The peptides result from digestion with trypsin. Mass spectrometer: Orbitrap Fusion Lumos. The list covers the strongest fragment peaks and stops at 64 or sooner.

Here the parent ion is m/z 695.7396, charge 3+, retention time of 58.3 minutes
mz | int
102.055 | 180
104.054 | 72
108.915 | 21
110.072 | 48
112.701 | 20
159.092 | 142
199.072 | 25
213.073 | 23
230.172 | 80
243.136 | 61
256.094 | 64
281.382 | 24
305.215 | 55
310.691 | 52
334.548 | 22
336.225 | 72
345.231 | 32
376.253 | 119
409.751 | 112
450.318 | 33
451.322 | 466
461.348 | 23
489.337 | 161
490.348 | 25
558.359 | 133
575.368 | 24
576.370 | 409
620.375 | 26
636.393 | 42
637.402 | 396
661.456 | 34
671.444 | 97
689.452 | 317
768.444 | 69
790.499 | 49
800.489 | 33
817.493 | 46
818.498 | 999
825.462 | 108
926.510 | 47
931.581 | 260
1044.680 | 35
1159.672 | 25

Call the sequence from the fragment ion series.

In neutral form, the 3+ precursor at m/z 695.7396 has a mass of 2084.197 Da.

From a start of water plus a proton (19.018), the y ions read from the C-terminal end:
y1 451.322: +432.304 = K(+304.21)
y2 637.402: +186.080 = W
y3 768.444: +131.042 = M
y4 825.462: +57.018 = G
y5 926.510: +101.048 = T
Gap from the last y ion to MH+: 1158.69 = unidentified residues

Reading the b ions from the N-terminus, with a proton (1.007) as the start:
b1 376.253: +375.246 = A with the terminal +304.21
b2 489.337: +113.084 = L/I
b3 576.370: +87.033 = S
b4 689.452: +113.082 = L/I
b5 818.498: +129.046 = E
b6 931.581: +113.083 = L/I
b7 1044.680: +113.099 = L/I

b 1044.680 plus y 926.510 differs from the neutral mass plus two protons by 115.02 = D

Peptide: [TMTpro]-ALSIELLDTGMWK[TMTpro] | calculated mass: 2084.184 Da. The masses do not tell L from I, so that choice is not read from the ladders.

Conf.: confident, 99%
Peak assignments:
b5	818.50
y1	451.32
b3	576.37
y2	637.40
b4	689.45
b6	931.58
Imm-E	102.06
b2	489.34
Imm-W	159.09
b3-18	558.36
b1	376.25
y4	825.46
b4-18	671.44
Imm-M	104.05
y3	768.44
internal IE	243.14
whole tag	305.22
y2-17^2	310.69
a5	790.50
y5	926.51
b7	1044.68
a4	661.46
b5-18	800.49
y2-17	620.38
a2	461.35